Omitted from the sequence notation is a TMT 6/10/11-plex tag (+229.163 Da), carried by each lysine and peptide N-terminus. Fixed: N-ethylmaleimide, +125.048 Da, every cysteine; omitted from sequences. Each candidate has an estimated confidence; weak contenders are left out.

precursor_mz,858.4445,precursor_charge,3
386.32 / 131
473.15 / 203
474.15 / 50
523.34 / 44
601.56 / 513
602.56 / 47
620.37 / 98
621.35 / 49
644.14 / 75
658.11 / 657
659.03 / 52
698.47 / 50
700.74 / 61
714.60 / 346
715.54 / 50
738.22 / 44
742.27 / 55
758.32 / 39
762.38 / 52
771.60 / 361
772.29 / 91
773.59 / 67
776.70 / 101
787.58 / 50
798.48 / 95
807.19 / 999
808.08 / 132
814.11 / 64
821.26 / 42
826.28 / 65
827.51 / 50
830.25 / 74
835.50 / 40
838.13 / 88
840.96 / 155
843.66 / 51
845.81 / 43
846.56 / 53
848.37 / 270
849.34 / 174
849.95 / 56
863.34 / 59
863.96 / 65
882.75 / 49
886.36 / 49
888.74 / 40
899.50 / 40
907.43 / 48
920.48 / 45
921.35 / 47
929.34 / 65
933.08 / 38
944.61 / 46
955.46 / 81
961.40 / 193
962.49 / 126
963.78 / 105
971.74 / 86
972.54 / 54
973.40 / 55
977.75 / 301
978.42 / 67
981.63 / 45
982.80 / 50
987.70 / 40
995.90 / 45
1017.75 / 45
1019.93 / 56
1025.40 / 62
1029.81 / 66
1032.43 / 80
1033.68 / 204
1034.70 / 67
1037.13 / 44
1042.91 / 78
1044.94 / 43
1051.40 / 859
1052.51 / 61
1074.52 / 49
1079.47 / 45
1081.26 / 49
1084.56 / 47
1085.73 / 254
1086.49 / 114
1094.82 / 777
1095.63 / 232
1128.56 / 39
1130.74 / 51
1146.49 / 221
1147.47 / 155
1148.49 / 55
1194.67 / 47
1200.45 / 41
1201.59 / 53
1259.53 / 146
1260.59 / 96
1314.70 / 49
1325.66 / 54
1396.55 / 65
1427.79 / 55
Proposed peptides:
  HLYTLDGGDIINALCFSPNR (0.99)
Elemental formula: C112[13C]4H178N29[15N]O34S
Precursor mass error: +6.6 ppm
Intensity explained: 61%
Backbone bonds with an ion: 9 of 19
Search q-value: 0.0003
Protein: Small ribosomal subunit protein RACK1 (Rack1, P68040)
Location: 226-245
Residues whose order the peaks leave open: H1-D9, P18-R20
What each peak is: y3 +PNR 386.32, y4 +S 473.15, y5 +F 620.37, y6 +C 848.37, y7 +L 961.40, y8 +A 1032.43, y9 +N 1146.49, y10 +I 1259.53, b9 1201.59, b9^2 601.56, b10 +I 1314.70, b10^2 658.11, b11 +I 1427.79, b11^2 714.60, b12^2 +N 771.60, b13^2 +A 807.19, b15^2 +LC 977.75, b16^2 +F 1051.40, b17^2 +S 1094.82, b6-NH3 955.46, b17-H2O^2 1085.73, y4 13C 474.15, y5 13C 621.35, y6 13C 849.34, y7 13C 962.49, y9 13C 1147.47, y10 13C 1260.59

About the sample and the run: This sample is of Mus musculus origin. enzyme=trypsin. Precursors were fragmented using CID; instrument: LTQ Orbitrap Velos. Fragment tolerance: 0.5 m/z.